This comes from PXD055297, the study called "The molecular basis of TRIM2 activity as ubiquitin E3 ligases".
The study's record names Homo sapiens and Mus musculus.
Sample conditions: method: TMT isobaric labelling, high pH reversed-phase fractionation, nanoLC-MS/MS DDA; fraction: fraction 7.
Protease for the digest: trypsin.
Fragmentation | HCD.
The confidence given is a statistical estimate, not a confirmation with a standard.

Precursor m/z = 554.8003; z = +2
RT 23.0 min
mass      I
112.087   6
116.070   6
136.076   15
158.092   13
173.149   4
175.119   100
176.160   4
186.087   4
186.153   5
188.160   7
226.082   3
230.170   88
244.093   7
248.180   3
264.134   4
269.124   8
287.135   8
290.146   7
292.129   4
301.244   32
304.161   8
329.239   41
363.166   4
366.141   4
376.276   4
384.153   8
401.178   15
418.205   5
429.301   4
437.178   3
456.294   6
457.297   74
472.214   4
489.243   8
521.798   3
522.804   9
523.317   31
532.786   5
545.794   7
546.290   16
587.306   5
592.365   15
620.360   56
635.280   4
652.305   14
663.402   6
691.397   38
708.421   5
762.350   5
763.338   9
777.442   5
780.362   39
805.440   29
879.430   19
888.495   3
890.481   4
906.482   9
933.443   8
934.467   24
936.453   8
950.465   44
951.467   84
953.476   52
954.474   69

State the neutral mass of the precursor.
1107.586 Da, from (m/z − 1.00728) × 2.

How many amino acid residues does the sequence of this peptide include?
The peptide is 7 residues long.

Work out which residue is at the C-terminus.
Arginine, symbol R.

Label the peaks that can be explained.
- 175.119: y1
- 230.170: whole tag
- 457.297: b2
- 620.360: b3
- 329.239: b1
- 780.362: y6
- 691.397: b4
- 301.244: a1
- 805.440: b5
- 546.290: precursor-NH3(2+)
- 136.076: immonium Y
- 401.178: y3-NH3
- 592.365: a3
- 652.305: y5
- 158.092: y1-NH3
- 763.338: y6-NH3
- 287.135: y2-NH3
- 304.161: y2
- 489.243: y4
- 545.794: precursor-H2O(2+)
- 244.093: NE internal
- 112.087: immonium R-NH3
- 663.402: a4
- 762.350: y6-H2O
- 418.205: y3
- 777.442: a5
- 429.301: a2
- 635.280: y5-NH3
- 472.214: y4-NH3
- 292.129: QY internal
- 186.087: AN internal
- 264.134: QY-CO internal
- 363.166: QYA internal
- 226.082: NE-H2O internal

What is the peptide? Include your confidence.
(tmt)-VQYANER
Confidence: 99%

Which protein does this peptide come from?
RNA-binding protein Raly (Raly, Q64012, Mus musculus), residues 60 to 66.

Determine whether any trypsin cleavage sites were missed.
Count: 0.